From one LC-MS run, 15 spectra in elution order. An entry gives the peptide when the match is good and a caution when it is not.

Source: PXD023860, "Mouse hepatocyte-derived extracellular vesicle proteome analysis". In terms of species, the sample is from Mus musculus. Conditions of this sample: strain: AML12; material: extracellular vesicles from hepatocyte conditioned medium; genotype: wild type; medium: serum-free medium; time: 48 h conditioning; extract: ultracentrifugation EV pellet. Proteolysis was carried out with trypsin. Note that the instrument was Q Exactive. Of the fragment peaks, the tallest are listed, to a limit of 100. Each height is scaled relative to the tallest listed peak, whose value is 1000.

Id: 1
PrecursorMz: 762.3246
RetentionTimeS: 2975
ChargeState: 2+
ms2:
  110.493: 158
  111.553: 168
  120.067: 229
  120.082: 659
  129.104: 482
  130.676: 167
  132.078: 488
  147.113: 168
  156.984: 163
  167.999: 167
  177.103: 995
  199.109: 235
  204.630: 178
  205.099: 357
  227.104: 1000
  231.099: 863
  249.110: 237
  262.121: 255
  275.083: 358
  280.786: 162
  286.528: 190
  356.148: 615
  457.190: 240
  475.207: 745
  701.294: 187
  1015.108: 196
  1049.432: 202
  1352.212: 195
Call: GFNC[Carbamidomethyl]ESKPEPEET
Chance of being right: 90%
Could also be: nothing close
Modifications: carbamidomethylation on C4; Chemical formula: C63H94N16O26S; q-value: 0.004; Cleavage: one end was not made by the enzyme
Matched peaks:
ion	m/z
y1	120.067
imm(F)	120.082
a2	177.103
int. PE-CO	199.109
b2	205.099
int. PE	227.104
y2-H2O	231.099
y2	249.110
int. FN	262.121
int. NC[Carbamidomethyl]	275.083
int. EPE	356.148
y4-H2O	457.190
y4	475.207
b9	1049.432

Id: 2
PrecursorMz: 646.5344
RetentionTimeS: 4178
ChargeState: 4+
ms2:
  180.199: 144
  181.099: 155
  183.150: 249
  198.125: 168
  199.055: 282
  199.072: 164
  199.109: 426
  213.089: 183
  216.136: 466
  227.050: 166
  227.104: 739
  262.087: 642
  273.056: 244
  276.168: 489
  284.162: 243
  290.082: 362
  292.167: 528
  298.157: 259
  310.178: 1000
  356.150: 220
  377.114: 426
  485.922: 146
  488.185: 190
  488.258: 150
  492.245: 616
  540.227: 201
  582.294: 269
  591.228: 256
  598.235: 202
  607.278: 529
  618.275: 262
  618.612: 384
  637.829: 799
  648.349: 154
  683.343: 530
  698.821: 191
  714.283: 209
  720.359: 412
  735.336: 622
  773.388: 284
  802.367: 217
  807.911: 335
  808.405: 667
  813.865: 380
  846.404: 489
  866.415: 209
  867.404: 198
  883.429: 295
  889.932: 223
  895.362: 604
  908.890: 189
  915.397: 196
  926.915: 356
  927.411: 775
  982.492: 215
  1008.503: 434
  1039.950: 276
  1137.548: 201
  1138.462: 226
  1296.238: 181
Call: C[Carbamidomethyl]ESKPEPEETC[Carbamidomethyl]FDKYTGNTYK
Chance of being right: 99%
Could also be: nothing close
Modifications: carbamidomethylation on C1 and carbamidomethylation on C11; Chemical formula: C110H163N27O41S2; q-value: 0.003; Cleavage: one end was not made by the enzyme
Matched peaks:
ion	m/z
a2	262.087
b2	290.082
y2-H2O	292.167
y2	310.178
int. EPE	356.150
b3	377.114
b4-NH3	488.185
y5	582.294
y15^3	618.275
y15^3 iso1	618.612
y6	683.343
y11^2	698.821
b6-NH3	714.283
y13^2	813.865
y7	846.404
y15^2	926.915
y15^2 iso1	927.411
y17^2	1039.950

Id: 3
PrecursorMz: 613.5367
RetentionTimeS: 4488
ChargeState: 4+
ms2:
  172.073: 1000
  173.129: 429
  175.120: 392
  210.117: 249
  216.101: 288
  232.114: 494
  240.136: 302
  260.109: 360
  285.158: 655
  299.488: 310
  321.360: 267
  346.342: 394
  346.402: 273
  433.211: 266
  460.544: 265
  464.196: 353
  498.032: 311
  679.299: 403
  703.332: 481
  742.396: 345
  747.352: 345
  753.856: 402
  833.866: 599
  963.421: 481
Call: GNLLQC[Carbamidomethyl]VC[Carbamidomethyl]TGNGRGEWK[Carbamidomethyl]C[Carbamidomethyl]ER
Chance of being right: 30%
Could also be: GNLLQC[Carbamidomethyl]VC[Carbamidomethyl]TGNGRGE[Carbamidomethyl]WKC[Carbamidomethyl]ER 10%
Matched peaks (best match):
ion	m/z
b2	172.073
y1	175.120
int. C[Carbamidomethyl]V-CO	232.114
int. C[Carbamidomethyl]V	260.109
b3	285.158
y3	464.196
y11^2	703.332
y12^2	753.856
y13^2	833.866
y15^2	963.421

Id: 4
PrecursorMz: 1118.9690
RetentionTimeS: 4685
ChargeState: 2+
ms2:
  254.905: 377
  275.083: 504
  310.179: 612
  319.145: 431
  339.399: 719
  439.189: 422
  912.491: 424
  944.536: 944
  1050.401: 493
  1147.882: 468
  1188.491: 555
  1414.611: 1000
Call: GFNC[Carbamidomethyl]ESKPEPEETC[Carbamidomethyl]FDKY
Chance of being right: 60%
Could also be: nothing close
Matched peaks:
ion	m/z
y2	310.179
b3	319.145
y9	1188.491
y11	1414.611

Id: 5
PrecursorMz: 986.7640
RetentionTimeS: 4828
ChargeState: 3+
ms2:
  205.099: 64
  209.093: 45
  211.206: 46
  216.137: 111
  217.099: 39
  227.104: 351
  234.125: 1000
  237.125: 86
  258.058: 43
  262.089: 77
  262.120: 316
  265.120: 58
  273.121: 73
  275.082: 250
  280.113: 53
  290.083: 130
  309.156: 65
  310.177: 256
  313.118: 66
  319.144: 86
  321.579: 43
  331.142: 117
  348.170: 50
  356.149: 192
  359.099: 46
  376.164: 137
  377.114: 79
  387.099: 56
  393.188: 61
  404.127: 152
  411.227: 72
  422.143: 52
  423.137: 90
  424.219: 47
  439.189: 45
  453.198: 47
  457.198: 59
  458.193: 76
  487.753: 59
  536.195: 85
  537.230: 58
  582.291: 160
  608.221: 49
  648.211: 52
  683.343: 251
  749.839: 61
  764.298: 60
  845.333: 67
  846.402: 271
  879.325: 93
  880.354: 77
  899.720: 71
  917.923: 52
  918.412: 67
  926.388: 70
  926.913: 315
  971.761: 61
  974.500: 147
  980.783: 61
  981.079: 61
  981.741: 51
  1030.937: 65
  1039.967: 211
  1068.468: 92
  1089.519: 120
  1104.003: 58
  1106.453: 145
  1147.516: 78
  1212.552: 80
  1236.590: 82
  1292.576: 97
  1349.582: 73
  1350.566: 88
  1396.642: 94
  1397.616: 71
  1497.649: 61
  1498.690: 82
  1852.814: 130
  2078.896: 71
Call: [Carbamidomethyl]-GFNC[Carbamidomethyl]ESKPEPEETC[Carbamidomethyl]FDKYTGNTYK
Chance of being right: 70%
Could also be: nothing close
Matched peaks:
ion	m/z
int. PE-H2O	209.093
int. SK	216.137
int. PE	227.104
a2	234.125
int. YT-CO	237.125
int. TC[Carbamidomethyl]	262.089
b2	262.120
int. YT	265.120
int. TGN	273.121
int. NC[Carbamidomethyl]	275.082
int. C[Carbamidomethyl]E	290.083
y2	310.177
a3	348.170
int. EPE	356.149
b3	376.164
int. C[Carbamidomethyl]ES	377.114
int. NC[Carbamidomethyl]E	404.127
y3	411.227
int. C[Carbamidomethyl]FD	423.137
int. PEPE	453.198
int. PEET	457.198
y8^2	487.753
b4	536.195
y5	582.291
b5-NH3	648.211
y6	683.343
int. PEETC[Carbamidomethyl]F	764.298
y7	846.402
b7	880.354
y22^3	899.720
y15^2	926.913
y8	974.500
prec-NH3^3	981.079
y17-H2O^2	1030.937
y17^2	1039.967
y9	1089.519
y18^2	1104.003
b9	1106.453
y19^2	1147.516
y10	1236.590
y11	1396.642
y12	1497.649
y15	1852.814
y17	2078.896

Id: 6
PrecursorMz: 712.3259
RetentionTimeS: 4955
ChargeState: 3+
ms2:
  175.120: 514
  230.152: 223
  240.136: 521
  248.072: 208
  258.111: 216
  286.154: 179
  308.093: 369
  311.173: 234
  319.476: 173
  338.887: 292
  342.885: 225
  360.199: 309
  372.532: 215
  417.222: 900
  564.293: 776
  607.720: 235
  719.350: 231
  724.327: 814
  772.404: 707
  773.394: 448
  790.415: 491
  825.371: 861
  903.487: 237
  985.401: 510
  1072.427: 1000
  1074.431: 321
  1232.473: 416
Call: QKEYLGAIC[Carbamidomethyl]SC[Carbamidomethyl]TC[Carbamidomethyl]FGGQR
Chance of being right: 99%
Could also be: nothing close
Modifications: carbamidomethylation on C9, carbamidomethylation on C11 and carbamidomethylation on C13; Chemical formula: C88H139N27O29S3; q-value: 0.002; Cleavage: one end was not made by the enzyme
Matched peaks:
ion	m/z
y1	175.120
b2-NH3	240.136
int. C[Carbamidomethyl]S	248.072
y2-NH3	286.154
y3	360.199
y4	417.222
y5	564.293
y10-H2O^2	607.720
y6	724.327
b7-H2O	772.404
b7-NH3	773.394
b7	790.415
y7	825.371
b8	903.487
y8	985.401
y9	1072.427
y10	1232.473

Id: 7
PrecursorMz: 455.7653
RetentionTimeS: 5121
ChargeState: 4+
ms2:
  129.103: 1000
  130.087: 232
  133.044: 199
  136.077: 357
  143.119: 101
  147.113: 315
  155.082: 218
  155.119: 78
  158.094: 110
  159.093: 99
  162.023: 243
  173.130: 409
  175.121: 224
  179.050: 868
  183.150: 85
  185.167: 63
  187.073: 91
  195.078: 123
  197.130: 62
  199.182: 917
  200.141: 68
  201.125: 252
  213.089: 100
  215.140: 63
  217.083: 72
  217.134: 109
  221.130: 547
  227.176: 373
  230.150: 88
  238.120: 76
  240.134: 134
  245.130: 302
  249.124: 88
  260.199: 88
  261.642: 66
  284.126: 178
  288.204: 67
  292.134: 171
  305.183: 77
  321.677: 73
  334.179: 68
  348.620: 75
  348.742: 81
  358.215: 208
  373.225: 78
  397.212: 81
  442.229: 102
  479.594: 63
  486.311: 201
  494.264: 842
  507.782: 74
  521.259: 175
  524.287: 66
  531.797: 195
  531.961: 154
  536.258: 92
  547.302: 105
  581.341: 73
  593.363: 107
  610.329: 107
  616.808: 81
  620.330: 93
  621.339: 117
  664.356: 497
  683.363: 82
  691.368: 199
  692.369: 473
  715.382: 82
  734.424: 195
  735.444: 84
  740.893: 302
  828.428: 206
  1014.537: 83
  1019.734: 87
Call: LLLPGELAK[Carbamidomethyl]HAVSEGTK
Chance of being right: 50%
Could also be: LLLPGE[Carbamidomethyl]LAKHAVSEGTK 20%
Matched peaks (best match):
ion	m/z
y1-H2O	129.103
y1-NH3	130.087
y1	147.113
a2	199.182
b2	227.176
y2-H2O	230.150
int. PGE	284.126
y3	305.183
int. LPGE	397.212
y14^3	494.264
y5	521.259
y15^3	531.961
y6	620.330
y13-H2O^2	683.363
y7	691.368
y13^2	692.369
y14^2	740.893
y8	828.428

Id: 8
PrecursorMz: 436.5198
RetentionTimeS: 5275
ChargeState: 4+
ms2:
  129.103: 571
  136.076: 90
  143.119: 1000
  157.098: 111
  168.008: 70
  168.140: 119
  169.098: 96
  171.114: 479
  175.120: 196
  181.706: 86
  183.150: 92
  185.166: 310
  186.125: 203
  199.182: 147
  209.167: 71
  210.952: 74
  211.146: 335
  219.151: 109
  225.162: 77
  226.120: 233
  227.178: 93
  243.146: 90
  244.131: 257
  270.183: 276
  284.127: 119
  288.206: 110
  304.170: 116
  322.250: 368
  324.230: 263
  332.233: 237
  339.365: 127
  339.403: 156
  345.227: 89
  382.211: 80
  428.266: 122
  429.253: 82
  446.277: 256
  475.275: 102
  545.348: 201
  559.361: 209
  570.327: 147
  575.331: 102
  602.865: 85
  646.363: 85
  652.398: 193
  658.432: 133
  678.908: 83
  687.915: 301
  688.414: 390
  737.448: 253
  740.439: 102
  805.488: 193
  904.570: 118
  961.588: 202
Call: VGLVAVDKGVFVLNK[Carbamidomethyl]K
Chance of being right: 75%
Could also be: nothing close
Matched peaks:
ion	m/z
a2	129.103
b2	157.098
b3	270.183
int. GVF	304.170
y2	332.233
y3-H2O	428.266
y3-NH3	429.253
y3	446.277
y9^2	545.348
y4	559.361
y10^2	602.865
y11^2	652.398
y5	658.432
y12-H2O^2	678.908
y12^2	687.915
y12^2 iso1	688.414
y13^2	737.448
y7	904.570
y8	961.588

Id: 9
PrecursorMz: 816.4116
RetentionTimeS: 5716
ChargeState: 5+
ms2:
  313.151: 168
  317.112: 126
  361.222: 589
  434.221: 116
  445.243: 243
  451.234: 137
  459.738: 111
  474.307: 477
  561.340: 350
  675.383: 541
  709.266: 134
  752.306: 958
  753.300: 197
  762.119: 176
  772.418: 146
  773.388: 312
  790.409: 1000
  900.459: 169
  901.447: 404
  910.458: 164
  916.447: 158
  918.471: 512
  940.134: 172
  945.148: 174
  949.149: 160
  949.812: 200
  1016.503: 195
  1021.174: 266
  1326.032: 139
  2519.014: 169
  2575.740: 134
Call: [Carbamidomethyl]-GDSPASSKPVSINYKTEIDKPSQMQVTDVQDNSISVR
Chance of being right: 35%
Could also be: nothing close
Matched peaks:
ion	m/z
int. PSQ	313.151
b3	317.112
y3	361.222
y8^2	459.738
y4	474.307
y5	561.340
y6	675.383
y7-NH3	773.388
y7	790.409
y8-H2O	900.459
y8-NH3	901.447
y8	918.471
b26^3	949.149
b28^3	1021.174

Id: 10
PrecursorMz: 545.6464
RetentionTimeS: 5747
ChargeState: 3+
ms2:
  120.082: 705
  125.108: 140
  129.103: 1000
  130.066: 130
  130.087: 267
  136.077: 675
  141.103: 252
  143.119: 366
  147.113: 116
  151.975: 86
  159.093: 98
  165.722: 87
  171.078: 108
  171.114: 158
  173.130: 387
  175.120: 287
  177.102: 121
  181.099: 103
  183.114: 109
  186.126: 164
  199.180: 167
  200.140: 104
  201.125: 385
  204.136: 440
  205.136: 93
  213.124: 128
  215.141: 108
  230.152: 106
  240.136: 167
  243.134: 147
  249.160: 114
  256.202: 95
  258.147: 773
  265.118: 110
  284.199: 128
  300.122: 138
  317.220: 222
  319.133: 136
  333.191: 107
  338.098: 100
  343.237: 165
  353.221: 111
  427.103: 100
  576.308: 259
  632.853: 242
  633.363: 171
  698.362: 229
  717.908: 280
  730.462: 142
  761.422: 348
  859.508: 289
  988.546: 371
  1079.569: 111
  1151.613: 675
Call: unassigned

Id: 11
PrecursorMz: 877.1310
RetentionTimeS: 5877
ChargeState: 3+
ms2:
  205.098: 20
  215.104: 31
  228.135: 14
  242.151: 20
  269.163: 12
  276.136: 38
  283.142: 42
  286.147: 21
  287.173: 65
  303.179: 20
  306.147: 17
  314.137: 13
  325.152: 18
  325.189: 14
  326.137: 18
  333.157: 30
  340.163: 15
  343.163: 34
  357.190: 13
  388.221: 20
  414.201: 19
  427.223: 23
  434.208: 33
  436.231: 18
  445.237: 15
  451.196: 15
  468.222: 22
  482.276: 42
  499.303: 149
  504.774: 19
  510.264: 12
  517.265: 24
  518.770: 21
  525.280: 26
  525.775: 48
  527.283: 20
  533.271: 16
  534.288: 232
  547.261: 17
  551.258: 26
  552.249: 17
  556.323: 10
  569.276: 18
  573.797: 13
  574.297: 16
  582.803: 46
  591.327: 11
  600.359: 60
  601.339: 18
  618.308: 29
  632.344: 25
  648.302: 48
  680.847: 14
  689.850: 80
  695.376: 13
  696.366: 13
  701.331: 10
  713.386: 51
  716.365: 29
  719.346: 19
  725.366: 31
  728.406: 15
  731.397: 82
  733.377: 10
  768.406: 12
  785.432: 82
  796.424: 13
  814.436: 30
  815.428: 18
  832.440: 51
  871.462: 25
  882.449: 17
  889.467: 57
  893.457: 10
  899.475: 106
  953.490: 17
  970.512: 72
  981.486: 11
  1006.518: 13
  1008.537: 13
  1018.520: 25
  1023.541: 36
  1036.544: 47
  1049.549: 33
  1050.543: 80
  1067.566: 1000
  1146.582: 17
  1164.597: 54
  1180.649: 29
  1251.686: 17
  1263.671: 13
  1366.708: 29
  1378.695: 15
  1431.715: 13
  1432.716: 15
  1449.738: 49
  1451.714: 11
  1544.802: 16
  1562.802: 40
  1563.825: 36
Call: TK[Carbamidomethyl]TETITGFQVDAIPANGQTPVQR
Chance of being right: 40%
Could also be: [Carbamidomethyl]-TKTETITGFQVDAIPANGQTPVQR 35%
Matched peaks (best match):
ion	m/z
int. GF	205.098
int. VD	215.104
int. QV	228.135
b2-H2O	269.163
int. FQ	276.136
int. PAN	283.142
b2	287.173
y2	303.179
int. TGF	306.147
int. PVQ	325.189
int. GFQ	333.157
int. PANG	340.163
int. QVD	343.163
b3	388.221
int. QVDA	414.201
int. TGFQ	434.208
b8-H2O^2	436.231
b8^2	445.237
int. PANGQ	468.222
y4-NH3	482.276
y4	499.303
b9-NH3^2	510.264
b4	517.265
b9^2	518.770
y10-H2O^2	525.280
y10-NH3^2	525.775
y10^2	534.288
int. PANGQT	569.276
b10-H2O^2	573.797
b10-H2O^2 iso1	574.297
b10^2	582.803
b5	618.308
b11^2	632.344
b12-H2O^2	680.847
b12^2	689.850
b6-H2O	713.386
b13-H2O^2	716.365
b13^2	725.366
y6	728.406
b6	731.397
y7-NH3	768.406
y7	785.432
b7-H2O	814.436
b7-NH3	815.428
b7	832.440
prec-NH3^3	871.462
y8-NH3	882.449
b8	889.467
y8	899.475
y9-NH3	953.490
y9	970.512
a9	1008.537
b9-H2O	1018.520
b9	1036.544
y10-H2O	1049.549
y10-NH3	1050.543
y10	1067.566
b10-H2O	1146.582
b10	1164.597
y11	1180.649
y12	1251.686
b11	1263.671
y13	1366.708
b12	1378.695
b13-H2O	1431.715
b13-NH3	1432.716
b13	1449.738
b14-H2O	1544.802
b14	1562.802

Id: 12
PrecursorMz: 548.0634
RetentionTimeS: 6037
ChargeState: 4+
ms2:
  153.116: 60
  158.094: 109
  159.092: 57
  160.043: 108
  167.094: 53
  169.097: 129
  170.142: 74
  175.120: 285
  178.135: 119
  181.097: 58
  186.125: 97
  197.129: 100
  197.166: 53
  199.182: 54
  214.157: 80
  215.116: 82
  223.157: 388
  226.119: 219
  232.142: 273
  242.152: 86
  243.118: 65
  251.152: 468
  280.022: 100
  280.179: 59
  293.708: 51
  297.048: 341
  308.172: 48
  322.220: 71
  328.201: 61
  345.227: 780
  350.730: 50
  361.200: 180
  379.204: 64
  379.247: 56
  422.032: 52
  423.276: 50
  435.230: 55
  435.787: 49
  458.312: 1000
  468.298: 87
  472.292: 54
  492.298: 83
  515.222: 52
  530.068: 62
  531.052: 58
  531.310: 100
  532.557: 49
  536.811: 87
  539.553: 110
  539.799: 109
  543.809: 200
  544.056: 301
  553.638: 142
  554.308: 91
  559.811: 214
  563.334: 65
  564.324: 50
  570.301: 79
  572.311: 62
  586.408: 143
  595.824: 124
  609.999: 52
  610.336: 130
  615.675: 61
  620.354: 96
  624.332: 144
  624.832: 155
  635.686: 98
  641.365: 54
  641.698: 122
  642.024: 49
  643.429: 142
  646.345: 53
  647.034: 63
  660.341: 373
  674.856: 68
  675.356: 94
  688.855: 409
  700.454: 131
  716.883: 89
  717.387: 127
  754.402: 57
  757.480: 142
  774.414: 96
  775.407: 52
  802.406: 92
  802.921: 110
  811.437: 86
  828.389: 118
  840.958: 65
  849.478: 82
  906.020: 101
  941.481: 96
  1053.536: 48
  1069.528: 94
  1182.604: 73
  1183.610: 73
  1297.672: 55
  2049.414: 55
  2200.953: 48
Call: HLQLAIRND[Carbamidomethyl]EELNKLLGR
Chance of being right: 45%
Could also be: HLQLAIRNDEELNK[Carbamidomethyl]LLGR 15%; HLQLAIRNDE[Carbamidomethyl]ELNKLLGR 5%
Matched peaks (best match):
ion	m/z
y1-NH3	158.094
y1	175.120
int. LQ-CO	214.157
y2-NH3	215.116
a2	223.157
y2	232.142
int. LQ	242.152
b2	251.152
y5^2	293.708
y3-NH3	328.201
y3	345.227
y6^2	350.730
b3-H2O	361.200
y4	458.312
b4	492.298
prec-NH3^4	543.809
prec-NH3^4 iso1	544.056
b9^2	559.811
b5	563.334
y5	586.408
b15^3	615.675
b10^2	624.332
b10^2 iso1	624.832
y16^3	647.034
b11^2	688.855
y6	700.454
y14-NH3^2	840.958
y14^2	849.478
y15^2	906.020

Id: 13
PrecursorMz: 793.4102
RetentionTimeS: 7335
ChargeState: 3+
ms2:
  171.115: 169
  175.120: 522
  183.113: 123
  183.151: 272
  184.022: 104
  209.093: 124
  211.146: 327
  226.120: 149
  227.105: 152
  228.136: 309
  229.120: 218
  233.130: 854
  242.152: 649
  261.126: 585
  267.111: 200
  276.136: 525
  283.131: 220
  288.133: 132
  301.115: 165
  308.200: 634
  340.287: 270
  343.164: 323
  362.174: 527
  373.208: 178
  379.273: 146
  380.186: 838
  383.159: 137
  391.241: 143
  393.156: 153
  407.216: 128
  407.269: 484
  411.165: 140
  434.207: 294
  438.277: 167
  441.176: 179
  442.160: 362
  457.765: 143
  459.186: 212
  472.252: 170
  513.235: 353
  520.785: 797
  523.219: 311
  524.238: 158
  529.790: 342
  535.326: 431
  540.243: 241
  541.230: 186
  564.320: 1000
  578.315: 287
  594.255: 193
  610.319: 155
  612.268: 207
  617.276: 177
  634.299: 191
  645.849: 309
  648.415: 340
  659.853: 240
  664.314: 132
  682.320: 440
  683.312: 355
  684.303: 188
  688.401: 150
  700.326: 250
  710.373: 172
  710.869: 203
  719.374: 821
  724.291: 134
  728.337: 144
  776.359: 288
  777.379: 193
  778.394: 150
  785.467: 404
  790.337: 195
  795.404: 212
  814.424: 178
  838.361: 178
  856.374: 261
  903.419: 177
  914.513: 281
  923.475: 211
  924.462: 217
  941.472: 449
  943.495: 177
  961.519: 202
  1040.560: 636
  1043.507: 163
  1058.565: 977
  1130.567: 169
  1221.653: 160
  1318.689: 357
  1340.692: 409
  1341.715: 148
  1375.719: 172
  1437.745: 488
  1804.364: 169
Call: GTGNEVAALQPPLVQLHEGSPYT
Chance of being right: 90%
Could also be: nothing close
Modifications: none; Chemical formula: C105H164N28O35; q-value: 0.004; Cleavage: one end was not made by the enzyme
Matched peaks:
ion	m/z
int. VAA	242.152
y2	283.131
int. GNE	301.115
int. PPL	308.200
int. NEV	343.164
y3-H2O	362.174
y3	380.186
int. PPLV	407.269
int. HEGS	411.165
b5-H2O	441.176
b5-NH3	442.160
b5	459.186
y5	524.238
int. PPLVQ	535.326
b6-H2O	540.243
b6-NH3	541.230
b7-NH3	612.268
int. PPLVQL	648.415
b8-H2O	682.320
b8-NH3	683.312
b8	700.326
y13-H2O^2	710.373
y13-NH3^2	710.869
y13^2	719.374
y7	790.337
b9-H2O	795.404
y8	903.419
b10-H2O	923.475
b10-NH3	924.462
b10	941.472
y10	1130.567
y12	1340.692
y13	1437.745

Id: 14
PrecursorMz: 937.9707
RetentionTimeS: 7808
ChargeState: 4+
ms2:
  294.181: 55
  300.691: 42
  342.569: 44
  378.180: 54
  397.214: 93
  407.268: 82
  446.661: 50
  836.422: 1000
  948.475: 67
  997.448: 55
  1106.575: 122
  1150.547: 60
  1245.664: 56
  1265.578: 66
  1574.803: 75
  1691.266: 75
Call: no reliable match

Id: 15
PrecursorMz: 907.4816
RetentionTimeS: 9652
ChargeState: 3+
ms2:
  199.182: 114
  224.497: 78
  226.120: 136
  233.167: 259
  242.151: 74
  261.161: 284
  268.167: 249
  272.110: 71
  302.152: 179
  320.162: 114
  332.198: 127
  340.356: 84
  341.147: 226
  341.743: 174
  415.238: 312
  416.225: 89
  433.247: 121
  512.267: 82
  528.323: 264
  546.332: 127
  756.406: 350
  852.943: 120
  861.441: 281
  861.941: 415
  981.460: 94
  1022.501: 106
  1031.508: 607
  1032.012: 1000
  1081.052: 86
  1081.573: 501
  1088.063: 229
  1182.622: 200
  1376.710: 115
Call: LFATLLPQDPTFH[Carbamidomethyl]TPLDLYAYAR
Chance of being right: 40%
Could also be: nothing close
Matched peaks:
ion	m/z
int. PQ	226.120
a2	233.167
b2	261.161
int. FAT-H2O	302.152
int. FAT	320.162
b3	332.198
int. PQD	341.147
b4-H2O	415.238
b4	433.247
b5-H2O	528.323
b5	546.332
y6	756.406
y14^2	861.441
y14^2 iso1	861.941
y17-H2O^2	1022.501
y17^2	1031.508
y17^2 iso1	1032.012
y9	1081.573
y18^2	1088.063
y10	1182.622
y11	1376.710